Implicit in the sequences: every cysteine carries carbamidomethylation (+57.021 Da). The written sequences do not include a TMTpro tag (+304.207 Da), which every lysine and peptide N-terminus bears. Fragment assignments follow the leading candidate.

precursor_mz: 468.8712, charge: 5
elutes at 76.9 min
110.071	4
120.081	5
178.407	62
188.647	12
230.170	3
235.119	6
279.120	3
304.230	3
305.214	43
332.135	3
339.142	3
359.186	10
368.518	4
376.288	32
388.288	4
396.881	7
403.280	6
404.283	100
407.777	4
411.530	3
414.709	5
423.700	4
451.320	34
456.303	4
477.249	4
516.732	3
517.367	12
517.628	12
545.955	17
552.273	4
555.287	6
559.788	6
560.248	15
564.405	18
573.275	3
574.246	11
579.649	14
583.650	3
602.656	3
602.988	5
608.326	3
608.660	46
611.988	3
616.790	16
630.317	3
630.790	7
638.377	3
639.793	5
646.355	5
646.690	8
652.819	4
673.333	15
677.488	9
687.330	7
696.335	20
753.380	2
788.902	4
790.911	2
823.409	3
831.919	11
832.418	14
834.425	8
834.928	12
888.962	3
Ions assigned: none made
Peptide: unassigned

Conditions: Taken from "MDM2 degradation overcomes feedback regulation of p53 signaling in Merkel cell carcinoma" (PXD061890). Biological source: Homo sapiens. Proteins were digested with trypsin. Which instrument and fragmentation? Orbitrap Fusion Lumos and HCD.